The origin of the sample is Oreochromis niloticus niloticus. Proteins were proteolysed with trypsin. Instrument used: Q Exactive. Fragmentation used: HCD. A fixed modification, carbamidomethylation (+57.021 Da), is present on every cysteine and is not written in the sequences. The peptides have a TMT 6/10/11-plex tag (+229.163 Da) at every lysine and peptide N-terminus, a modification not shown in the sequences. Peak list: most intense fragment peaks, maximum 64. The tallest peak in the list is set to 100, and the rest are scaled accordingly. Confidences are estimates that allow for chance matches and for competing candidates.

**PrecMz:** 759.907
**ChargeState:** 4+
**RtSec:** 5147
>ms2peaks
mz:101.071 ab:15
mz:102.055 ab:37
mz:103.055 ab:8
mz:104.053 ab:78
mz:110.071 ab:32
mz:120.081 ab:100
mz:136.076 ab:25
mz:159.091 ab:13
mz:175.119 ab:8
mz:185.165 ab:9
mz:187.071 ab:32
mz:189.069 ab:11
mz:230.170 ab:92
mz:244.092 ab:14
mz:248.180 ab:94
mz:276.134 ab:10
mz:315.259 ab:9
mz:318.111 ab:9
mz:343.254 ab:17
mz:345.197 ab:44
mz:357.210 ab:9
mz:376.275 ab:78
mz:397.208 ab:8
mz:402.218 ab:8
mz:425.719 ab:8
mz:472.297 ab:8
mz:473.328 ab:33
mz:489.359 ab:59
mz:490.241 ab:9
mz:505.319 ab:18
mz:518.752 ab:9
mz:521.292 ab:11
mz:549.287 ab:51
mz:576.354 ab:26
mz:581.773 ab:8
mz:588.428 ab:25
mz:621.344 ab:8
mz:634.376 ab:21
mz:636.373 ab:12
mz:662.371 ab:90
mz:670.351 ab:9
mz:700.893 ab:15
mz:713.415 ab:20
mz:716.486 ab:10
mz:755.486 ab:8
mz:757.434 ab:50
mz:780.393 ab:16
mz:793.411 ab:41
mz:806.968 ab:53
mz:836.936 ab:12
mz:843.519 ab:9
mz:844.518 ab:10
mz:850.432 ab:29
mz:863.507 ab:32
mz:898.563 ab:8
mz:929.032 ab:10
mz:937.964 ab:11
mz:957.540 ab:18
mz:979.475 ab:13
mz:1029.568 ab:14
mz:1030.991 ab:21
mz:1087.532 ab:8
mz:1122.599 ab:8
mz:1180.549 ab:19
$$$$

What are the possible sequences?
- IYDMDKDGYISN(deam)GELFQVLK: 0.95

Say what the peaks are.
Imm-F (120.081) | cleaved tag (230.170) | y1 (376.275) | Imm-M (104.053) | y2 (489.359) | Imm-E (102.055) | Imm-Y (136.076) | y3 (588.428) | b14²⁺ (1030.991) | b1 (343.254) | b9²⁺ (780.393) | Imm-Q (101.071) | b10²⁺ (836.936) | b12²⁺ (937.964) | y4 (716.486) | a1 (315.259) | b7²⁺ (670.351) | b15²⁺ (1087.532) | b3 (621.344)

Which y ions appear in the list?
y1, y2, y3 and y4.

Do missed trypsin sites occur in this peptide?
Missed cleavage count: 1; located after K6.

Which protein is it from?
Dynein axonemal assembly factor 10 (DNAAF10, I3IY44), residues 88 to 107; it is shared, with other genes numbering 1.